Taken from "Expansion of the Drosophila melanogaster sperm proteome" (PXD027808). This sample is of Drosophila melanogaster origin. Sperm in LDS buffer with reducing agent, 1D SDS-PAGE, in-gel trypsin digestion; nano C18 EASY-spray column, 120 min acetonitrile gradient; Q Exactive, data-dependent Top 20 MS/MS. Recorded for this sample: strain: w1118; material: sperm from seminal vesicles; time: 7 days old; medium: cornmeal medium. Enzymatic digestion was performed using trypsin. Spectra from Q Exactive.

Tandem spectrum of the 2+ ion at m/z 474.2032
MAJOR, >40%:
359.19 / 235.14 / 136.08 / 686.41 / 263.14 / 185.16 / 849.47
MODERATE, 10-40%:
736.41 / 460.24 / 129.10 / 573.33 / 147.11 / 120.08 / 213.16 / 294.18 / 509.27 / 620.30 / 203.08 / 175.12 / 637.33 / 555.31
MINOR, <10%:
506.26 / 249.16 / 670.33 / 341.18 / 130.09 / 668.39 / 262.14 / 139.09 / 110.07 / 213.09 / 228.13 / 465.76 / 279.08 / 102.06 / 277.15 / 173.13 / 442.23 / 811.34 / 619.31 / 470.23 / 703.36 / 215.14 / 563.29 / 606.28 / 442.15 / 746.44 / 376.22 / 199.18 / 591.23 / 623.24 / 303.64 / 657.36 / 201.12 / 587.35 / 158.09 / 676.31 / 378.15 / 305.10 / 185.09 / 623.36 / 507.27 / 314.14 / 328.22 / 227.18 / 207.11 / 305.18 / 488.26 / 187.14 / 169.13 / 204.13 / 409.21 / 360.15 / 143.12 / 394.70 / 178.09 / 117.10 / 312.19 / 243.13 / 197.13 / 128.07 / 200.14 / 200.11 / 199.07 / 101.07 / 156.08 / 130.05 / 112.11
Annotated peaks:
y1 147.11
y2 294.18
y3 409.21
y4 506.26
b2 279.08
b3 442.15
y1-H2O 129.10
y1-NH3 130.09
y2-NH3 277.15
b3-CH4SO 378.15
imm F 120.08
imm Y 136.08
Proposed peptide: M[+15.9949]MYPDFK
Confidence: low
Also possible: MM[+15.9949]YPDFK (low)
Neutral mass: 946.392 Da